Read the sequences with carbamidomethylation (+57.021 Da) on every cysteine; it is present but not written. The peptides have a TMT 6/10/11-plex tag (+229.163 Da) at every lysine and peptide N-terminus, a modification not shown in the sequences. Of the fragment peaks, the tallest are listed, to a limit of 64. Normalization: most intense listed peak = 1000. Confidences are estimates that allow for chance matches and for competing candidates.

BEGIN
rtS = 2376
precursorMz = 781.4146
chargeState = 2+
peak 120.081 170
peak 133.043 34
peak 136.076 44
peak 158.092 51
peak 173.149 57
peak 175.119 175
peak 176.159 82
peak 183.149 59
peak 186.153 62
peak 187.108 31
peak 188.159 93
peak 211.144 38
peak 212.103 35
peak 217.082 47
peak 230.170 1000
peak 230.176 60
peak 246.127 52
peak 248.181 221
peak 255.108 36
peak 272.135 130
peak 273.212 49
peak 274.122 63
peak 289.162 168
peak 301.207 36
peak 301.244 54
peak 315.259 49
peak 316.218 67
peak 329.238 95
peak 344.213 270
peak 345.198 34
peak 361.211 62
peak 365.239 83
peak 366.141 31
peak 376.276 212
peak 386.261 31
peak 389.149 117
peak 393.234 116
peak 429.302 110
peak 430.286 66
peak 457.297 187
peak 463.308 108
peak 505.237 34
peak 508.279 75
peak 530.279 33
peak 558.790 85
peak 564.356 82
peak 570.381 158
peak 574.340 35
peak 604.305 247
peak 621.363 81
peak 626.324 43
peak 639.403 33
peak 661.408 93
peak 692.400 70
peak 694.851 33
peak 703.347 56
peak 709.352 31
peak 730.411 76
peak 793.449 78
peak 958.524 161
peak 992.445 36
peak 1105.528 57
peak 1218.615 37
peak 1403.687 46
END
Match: NLLCLDVSENR 99%
Error: +0.9 ppm; Precursor neutral mass: 1560.815 Da
Marked peaks:
230.170 cleaved tag
344.213 b1
604.305 y5
457.297 b2
175.119 y1
289.162 y2
958.524 b6
570.381 b3
272.135 y2-NH3
389.149 int(CLD)
429.302 a2
730.411 b4
316.218 a1
1105.528 y9
158.092 y1-NH3
1218.615 y10
992.445 y8
505.237 y4
133.043 imm(C(cam))

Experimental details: This one is from Rattus norvegicus. The sample: material: whole brain. The digest was prepared with trypsin. Instrument: Orbitrap Fusion (fragmentation by HCD).